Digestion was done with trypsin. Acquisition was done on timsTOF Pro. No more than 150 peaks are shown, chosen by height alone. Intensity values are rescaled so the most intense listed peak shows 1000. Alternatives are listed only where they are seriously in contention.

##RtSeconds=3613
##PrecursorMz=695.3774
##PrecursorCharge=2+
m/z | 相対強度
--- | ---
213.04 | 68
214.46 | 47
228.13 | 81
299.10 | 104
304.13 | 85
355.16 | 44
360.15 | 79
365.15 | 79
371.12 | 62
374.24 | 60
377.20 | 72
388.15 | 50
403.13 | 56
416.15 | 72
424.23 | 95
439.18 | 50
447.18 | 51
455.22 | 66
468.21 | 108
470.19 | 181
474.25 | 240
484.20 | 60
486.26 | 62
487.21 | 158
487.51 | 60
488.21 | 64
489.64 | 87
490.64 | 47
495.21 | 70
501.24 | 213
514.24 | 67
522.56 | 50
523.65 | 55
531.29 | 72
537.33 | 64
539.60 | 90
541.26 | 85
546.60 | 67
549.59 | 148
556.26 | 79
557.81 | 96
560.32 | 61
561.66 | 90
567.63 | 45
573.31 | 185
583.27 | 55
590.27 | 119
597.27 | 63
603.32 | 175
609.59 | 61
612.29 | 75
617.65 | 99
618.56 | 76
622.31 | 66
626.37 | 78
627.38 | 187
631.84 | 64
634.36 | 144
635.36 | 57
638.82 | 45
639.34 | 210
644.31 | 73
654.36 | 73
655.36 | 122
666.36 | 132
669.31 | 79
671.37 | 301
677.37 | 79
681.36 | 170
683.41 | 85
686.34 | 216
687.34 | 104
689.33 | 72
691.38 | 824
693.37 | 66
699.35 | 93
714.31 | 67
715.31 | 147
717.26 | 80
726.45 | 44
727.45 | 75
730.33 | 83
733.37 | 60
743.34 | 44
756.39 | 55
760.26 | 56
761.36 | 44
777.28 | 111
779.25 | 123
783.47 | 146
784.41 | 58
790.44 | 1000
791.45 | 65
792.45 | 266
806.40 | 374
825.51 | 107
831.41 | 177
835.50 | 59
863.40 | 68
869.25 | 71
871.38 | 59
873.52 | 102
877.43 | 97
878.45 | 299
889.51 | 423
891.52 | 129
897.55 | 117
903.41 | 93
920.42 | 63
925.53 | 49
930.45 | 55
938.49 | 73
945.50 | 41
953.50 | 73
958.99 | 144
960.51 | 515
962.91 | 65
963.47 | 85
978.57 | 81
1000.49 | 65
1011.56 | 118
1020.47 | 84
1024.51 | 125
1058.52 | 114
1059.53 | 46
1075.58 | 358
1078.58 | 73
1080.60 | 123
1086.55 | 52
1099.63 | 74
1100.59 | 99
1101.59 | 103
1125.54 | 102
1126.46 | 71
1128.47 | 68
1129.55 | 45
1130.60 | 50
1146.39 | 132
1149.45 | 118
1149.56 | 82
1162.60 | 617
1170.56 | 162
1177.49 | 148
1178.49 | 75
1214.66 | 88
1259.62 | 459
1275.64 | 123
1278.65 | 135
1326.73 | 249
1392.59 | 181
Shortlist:
1. INSDAVVGM(+15.99)LLNK (very strong)
Precursor mass error: +5.0 ppm; Intensity explained: 27%; Neutral mass: 1388.740 Da; Stretches of unproven order: D4-A5, L11-K13
Peak assignments: 228.13: b2, 304.13: int VGM(+15.99), 374.24: y3, 484.20: b5-NH3, 583.27: b6-NH3, 627.38: y6-CH4SO, 634.36: y5, 635.36: y5 isotope, 638.82: y12²⁺, 681.36: b7-H2O, 691.38: y6, 726.45: y7-CH4SO, 756.39: b8, 790.44: y7, 791.45: y7 isotope, 889.51: y8, 903.41: b9, 1075.58: y10, 1162.60: y11, 1259.62: y12-NH3